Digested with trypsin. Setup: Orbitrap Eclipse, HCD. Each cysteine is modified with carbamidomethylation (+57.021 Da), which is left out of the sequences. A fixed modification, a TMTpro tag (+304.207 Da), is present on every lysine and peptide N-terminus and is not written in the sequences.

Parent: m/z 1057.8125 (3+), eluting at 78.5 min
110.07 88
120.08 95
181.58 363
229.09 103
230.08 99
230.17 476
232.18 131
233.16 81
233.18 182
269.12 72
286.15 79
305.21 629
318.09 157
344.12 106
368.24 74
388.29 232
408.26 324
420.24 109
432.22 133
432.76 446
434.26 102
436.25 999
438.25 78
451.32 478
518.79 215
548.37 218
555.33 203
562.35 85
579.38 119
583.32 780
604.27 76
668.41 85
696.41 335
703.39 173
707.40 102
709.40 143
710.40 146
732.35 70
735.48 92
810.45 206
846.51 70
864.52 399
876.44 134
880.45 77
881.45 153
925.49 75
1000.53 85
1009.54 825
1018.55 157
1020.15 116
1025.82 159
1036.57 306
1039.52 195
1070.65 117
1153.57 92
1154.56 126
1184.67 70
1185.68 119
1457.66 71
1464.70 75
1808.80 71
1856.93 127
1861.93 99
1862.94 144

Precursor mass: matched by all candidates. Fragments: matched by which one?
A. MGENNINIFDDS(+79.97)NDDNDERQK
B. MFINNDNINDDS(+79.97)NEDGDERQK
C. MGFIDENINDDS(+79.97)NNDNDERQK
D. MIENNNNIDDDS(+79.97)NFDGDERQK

B

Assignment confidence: 99%
Peaks accounted for: 120.08 imm. F, 229.09 int(NN), 230.08 int(ND), 286.15 int(ER), 305.21 tag ion, 344.12 int(NND), 368.24 y3++, 408.26 a1, 432.76 y4++, 436.25 b1, 451.32 y1, 518.79 y6++, 555.33 a2, 562.35 y2-NH3, 579.38 y2, 583.32 b2, 668.41 a3, 696.41 b3, 732.35 y10-H3PO4++, 735.48 y3, 810.45 b4, 846.51 y4-H2O, 864.52 y4, 1036.57 y6, 1039.52 b6, 1153.57 b7, 1154.56 b7 iso1